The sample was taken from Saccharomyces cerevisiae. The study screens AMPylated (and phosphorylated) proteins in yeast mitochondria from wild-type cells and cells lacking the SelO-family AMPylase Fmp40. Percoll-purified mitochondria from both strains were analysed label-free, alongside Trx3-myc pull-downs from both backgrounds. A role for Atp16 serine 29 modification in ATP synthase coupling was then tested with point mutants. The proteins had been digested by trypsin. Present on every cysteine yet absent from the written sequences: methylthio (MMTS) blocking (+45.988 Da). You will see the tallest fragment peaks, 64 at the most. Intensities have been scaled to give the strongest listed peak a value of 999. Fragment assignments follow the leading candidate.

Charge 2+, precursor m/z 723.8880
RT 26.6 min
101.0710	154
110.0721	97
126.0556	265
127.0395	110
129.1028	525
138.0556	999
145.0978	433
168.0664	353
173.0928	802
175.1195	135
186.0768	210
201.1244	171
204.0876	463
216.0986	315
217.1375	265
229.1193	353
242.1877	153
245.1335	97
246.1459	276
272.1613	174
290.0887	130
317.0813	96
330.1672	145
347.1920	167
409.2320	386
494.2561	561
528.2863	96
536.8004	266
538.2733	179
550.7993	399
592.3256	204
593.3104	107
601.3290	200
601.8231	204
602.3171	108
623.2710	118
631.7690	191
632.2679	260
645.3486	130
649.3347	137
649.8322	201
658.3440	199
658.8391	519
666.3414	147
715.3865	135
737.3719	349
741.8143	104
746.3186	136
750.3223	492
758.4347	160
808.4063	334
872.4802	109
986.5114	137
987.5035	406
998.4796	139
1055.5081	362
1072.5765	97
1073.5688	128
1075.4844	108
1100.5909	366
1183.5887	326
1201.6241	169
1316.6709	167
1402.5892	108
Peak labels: {"y2 +NL": 246.1459, "y3 +T": 347.1920, "b2 +LK": 242.1877, "b5 +HEH": 645.3486, "b6 +L": 758.4347, "b7 +N": 872.4802, "b8 +D": 987.5035, "b8^2": 494.2561, "b9 +I": 1100.5909, "b9^2": 550.7993, "b11^2 +TN": 658.3440, "y2-17": 229.1193, "y3-17": 330.1672, "y11-17": 1316.6709, "y11-17^2": 658.8391, "b11-18^2": 649.3347, "b11-17^2": 649.8322, "imm H": 110.0721}
Potential peptides:
  LKHEHLNDITNL | almost certain
PTMs: none; Elemental formula: C63H103N19O20; Precursor mass error: -0.8 ppm; Bond coverage: 8 of 11; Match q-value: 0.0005; Peptide ends: one end was not made by the enzyme; Stretches of unproven order: L1-K2, H3-H5